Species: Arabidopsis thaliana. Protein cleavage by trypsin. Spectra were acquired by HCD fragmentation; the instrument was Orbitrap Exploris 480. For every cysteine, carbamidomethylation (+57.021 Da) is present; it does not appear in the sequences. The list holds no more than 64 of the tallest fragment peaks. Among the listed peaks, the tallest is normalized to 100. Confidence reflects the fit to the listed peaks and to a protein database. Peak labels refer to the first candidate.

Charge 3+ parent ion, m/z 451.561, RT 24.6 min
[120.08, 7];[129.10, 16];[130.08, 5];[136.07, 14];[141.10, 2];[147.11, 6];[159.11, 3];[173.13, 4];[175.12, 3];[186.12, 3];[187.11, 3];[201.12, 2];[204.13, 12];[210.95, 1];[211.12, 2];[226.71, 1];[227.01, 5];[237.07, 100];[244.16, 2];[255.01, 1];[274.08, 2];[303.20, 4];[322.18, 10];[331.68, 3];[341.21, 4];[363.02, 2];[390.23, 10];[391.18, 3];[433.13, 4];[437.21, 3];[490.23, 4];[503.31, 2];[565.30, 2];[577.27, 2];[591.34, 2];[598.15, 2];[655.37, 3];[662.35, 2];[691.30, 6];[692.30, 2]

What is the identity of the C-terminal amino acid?
Arginine, R.

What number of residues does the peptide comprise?
11 residues.

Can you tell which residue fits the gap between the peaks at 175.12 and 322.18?
Between the peaks lies a gap of 147.06, matching phenylalanine (F), for which the residue mass is 147.07.

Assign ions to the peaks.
[(175.12, "y1 +R"), (322.18, "y2 +F"), (437.21, "y3 +D"), (565.30, "y4 +K"), (662.35, "y5 +P"), (331.68, "y5^2+"), (490.23, "b4"), (577.27, "b5 +S"), (691.30, "b6 +N"), (211.12, "b2-17"), (120.08, "F immonium")]

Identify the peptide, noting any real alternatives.
ARFDSNPKDFR, confident